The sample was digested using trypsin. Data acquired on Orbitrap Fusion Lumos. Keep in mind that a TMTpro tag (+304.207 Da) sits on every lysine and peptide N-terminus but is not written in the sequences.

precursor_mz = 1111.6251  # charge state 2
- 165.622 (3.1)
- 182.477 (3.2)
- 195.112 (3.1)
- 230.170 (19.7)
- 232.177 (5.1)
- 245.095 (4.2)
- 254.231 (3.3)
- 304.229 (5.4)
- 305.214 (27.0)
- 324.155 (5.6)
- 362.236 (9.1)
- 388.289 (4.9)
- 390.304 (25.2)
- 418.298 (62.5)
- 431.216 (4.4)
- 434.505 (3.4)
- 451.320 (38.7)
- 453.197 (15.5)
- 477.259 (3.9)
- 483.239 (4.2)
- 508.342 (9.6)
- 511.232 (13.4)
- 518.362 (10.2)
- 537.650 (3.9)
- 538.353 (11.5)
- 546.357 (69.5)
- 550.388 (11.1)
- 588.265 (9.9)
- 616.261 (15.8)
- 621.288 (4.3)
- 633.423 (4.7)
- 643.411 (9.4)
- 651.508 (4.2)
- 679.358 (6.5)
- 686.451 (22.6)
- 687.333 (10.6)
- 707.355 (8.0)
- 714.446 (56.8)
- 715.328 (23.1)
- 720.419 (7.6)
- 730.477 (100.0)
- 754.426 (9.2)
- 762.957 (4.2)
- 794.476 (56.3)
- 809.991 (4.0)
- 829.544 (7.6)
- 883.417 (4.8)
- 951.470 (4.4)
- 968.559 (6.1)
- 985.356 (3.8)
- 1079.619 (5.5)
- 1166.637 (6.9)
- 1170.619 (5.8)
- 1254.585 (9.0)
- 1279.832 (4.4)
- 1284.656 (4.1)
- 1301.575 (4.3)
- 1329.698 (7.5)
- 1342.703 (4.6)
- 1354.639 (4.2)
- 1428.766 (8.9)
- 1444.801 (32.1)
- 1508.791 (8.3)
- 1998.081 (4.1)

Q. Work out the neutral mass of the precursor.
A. Subtract 1.00728 from the m/z and multiply the result by 2: 2221.236 Da.

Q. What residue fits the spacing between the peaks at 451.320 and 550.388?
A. The separation is 99.068, consistent with valine (V) at residue mass 99.068.

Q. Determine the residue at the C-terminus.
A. Lysine, written K.

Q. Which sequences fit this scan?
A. IQPAPPEEYVPM(ox)VK [99%]

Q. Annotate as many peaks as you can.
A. 195.112 internal PP | 245.095 internal PM(ox) | 305.214 intact tag | 324.155 internal PPE | 390.304 a1 | 418.298 b1 | 451.320 y1 | 453.197 internal PPEE | 518.362 a2 | 546.357 b2 | 550.388 y2 | 616.261 internal PPEEY | 621.288 internal PAPPEE | 633.423 y3-CH4SO | 643.411 b3 | 686.451 a4 | 714.446 b4 | 715.328 internal PPEEYV | 730.477 y4-CH4SO | 794.476 y4 | 829.544 y5-CH4SO | 1079.619 p-CH4SO++ | 1166.637 b8 | 1329.698 b9 | 1428.766 b10 | 1444.801 y10-CH4SO | 1508.791 y10